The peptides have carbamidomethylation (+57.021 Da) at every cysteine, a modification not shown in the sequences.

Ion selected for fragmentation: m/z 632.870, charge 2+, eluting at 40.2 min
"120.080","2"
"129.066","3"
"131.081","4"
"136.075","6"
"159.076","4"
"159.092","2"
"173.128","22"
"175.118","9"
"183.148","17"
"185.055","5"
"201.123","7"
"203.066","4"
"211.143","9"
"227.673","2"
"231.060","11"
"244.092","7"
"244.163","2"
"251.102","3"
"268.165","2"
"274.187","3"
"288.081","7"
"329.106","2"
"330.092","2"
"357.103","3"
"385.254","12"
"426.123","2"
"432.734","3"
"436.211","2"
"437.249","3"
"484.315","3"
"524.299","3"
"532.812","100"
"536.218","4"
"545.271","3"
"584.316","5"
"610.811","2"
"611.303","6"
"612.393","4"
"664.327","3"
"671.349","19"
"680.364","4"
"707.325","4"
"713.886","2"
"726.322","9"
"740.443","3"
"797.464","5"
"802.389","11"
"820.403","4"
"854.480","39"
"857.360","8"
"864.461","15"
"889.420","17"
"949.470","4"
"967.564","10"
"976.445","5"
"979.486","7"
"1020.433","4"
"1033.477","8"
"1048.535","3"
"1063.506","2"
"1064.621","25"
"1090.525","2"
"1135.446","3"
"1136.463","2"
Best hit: TVPLGGQQVPLR (0.99)
Mods: none; Matched intensity: 52%; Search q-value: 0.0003; Peptide ends: one end was not made by the enzyme; Order not shown by the fragments: T1-V2, Q7-V9, P10-L11
Interpreted peaks: a2 173.13; y1 175.12; PL-CO internal 183.15; b2 201.12; PL internal 211.14; PLG internal 268.17; y3 385.25; y10-NH3(2+) 524.30; y10(2+) 532.81; y6 740.44; y7 797.46; y8 854.48; y9 967.56; y10 1064.62

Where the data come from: Species of origin: Homo sapiens. Sample conditions: material: colon biopsy tissue; clinical group: severe ulcerative colitis; treatment: none (no infliximab history). Cleaved with trypsin. Fragmentation by HCD; spectra measured on Orbitrap Exploris 480.